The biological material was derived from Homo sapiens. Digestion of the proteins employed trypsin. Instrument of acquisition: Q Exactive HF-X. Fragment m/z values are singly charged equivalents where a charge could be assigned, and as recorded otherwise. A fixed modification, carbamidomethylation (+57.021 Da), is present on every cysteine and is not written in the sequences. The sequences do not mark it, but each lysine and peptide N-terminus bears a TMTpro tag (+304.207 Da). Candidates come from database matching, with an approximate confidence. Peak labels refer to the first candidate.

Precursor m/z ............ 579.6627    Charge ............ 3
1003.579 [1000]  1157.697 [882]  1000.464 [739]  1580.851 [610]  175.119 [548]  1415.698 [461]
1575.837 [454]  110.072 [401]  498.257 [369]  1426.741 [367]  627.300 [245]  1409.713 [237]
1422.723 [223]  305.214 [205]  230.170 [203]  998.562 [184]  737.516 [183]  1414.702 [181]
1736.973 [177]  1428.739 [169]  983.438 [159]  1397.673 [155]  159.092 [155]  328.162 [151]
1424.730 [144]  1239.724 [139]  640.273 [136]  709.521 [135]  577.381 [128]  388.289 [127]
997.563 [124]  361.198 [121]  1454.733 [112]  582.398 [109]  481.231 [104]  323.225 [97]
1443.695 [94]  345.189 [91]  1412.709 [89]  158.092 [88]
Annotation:
y1 +R	175.119
y2 +W	361.198
y3 +H	498.257
y4 +E	627.300
y7 +PFE	1000.464
b1 +K	737.516
b5	1239.724
y1-NH3	158.092
y3-NH3	481.231
y7-NH3	983.438
a1	709.521
precursor	1736.973
PFEEH internal	640.273
Imm-H	110.072
Imm-W	159.092
tag ion	305.214
Potential peptides:
1. KPFEEHWR - 99%
Formula: C69[13C]14H123N17[15N]4O19 | Monoisotopic mass: 1735.9655 Da | Precursor error: +0.4 ppm | Explained intensity: 38% | Backbone bonds with an ion: 5 of 7 | Source protein: Succinate dehydrogenase [ubiquinone] flavoprotein subunit, mitochondrial (SDHA, P31040) | Organism: Homo sapiens